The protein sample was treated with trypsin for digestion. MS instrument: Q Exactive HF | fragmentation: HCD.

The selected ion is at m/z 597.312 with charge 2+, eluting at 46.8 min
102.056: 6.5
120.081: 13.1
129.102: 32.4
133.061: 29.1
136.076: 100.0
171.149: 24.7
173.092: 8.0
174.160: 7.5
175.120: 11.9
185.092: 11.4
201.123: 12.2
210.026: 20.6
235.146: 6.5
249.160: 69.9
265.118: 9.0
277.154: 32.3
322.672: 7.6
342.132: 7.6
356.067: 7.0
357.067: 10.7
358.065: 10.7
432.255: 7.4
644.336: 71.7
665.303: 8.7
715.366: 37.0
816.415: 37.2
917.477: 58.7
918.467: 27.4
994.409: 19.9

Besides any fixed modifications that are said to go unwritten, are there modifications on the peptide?
No modification to report.

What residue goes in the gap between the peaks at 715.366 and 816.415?
The spacing comes out at 101.049. That corresponds to threonine (T), residue mass 101.048.

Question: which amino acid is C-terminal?
Residue: arginine (R).

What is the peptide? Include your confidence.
{"LYTTAPDSVAR": "high"}

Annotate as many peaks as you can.
immonium Y at 136.076, y(6) at 644.336, a(2) at 249.160, y(9) at 917.477, y(8) at 816.415, y(7) at 715.366, b(2) at 277.154, y(1) at 175.120, int(YT) at 265.118, int(TA) at 173.092, y(6)++ at 322.672, y(4) at 432.255